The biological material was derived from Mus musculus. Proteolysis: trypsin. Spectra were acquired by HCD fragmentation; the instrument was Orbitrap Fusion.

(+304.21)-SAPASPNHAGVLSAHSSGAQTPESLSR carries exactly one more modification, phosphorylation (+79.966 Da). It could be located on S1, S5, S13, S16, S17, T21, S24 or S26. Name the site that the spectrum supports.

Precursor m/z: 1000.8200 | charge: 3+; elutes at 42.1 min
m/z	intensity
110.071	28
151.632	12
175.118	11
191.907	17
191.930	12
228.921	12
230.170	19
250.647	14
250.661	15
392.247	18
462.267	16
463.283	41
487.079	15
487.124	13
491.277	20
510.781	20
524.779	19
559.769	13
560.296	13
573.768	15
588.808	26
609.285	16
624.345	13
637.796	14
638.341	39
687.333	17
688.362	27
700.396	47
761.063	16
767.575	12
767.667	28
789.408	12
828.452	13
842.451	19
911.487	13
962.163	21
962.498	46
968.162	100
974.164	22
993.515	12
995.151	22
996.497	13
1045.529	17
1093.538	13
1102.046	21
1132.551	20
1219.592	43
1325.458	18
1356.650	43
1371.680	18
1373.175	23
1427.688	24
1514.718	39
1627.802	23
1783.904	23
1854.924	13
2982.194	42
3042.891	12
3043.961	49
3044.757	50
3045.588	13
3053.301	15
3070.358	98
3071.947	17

Modification at S5 explains b1+ at 392.247 and b2+ at 463.283; modification at S1 does not. y22++ at 1102.046, y15+ at 1514.718 and y18+ at 1783.904 can be explained by S5 but not by S13. Agreement with y12+ at 1219.592, y13+ at 1356.650 and y15+ at 1514.718 is found for S5 but not for S16. The site is S5, and the peptide is written (+304.21)-SAPAS(+79.97)PNHAGVLSAHSSGAQTPESLSR.

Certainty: 0.99
Fragment assignments:
- 110.07: immonium H
- 175.12: y1+
- 392.25: b1+
- 462.27: y4+
- 463.28: b2+
- 524.78: b8-H3PO4++
- 560.30: b9-H3PO4++
- 573.77: b8++
- 588.81: b10-H3PO4++
- 609.29: b9++
- 637.80: b10++
- 638.34: b11-H3PO4++
- 687.33: b11++
- 688.36: y6+
- 700.40: b5-H3PO4+
- 789.41: y7+
- 842.45: b15-H3PO4++
- 911.49: b7-H3PO4+
- 968.16: precursor-H3PO4+++
- 993.52: b19-H3PO4++
- 995.15: precursor-NH3+++
- 996.50: y20++
- 1045.53: y10+
- 1093.54: y22-NH3++
- 1102.05: y22++
- 1132.55: y11+
- 1219.59: y12+
- 1356.65: y13+
- 1427.69: y14+
- 1514.72: y15+
- 1627.80: y16+
- 1783.90: y18+
- 1854.92: y19+